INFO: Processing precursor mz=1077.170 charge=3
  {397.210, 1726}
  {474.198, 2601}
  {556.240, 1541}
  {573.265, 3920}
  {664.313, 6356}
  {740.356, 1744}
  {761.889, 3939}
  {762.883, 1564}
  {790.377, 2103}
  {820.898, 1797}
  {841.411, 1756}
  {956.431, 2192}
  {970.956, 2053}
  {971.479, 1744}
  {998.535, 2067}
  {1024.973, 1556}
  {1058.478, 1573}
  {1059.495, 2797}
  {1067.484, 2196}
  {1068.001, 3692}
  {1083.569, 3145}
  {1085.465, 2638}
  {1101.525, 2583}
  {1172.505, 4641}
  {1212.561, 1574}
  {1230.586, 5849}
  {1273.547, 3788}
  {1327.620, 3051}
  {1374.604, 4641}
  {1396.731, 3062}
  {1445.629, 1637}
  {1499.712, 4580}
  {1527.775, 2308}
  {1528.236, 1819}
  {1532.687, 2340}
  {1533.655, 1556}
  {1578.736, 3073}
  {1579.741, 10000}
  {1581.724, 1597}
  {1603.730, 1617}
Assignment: TTEVKDPATDATPAVEASATTSEDTTSFTER
Estimated confidence: very likely, 90%
Mods: none; Formula: C133H213N35O58; Theoretical neutral mass: 3228.4794 Da; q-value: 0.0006; Stretches of unproven order: T1-T12, A14-E16, T26-R31
Marked peaks: 740.356 -> y6, 841.411 -> y7, 956.431 -> y8, 1085.465 -> y9, 1172.505 -> y10, 1273.547 -> y11, 1374.604 -> y12, 1445.629 -> y13, 1532.687 -> y14, 1603.730 -> y15, 1230.586 -> b12, 1327.620 -> b13, 664.313 -> b13++, 1067.484 -> y9-H2O, 1212.561 -> b12-H2O, 397.210 -> internal PAVE

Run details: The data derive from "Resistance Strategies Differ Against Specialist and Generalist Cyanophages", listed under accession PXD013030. The peptides result from digestion with trypsin. Fragment spectra were generated by HCD and measured on Q Exactive.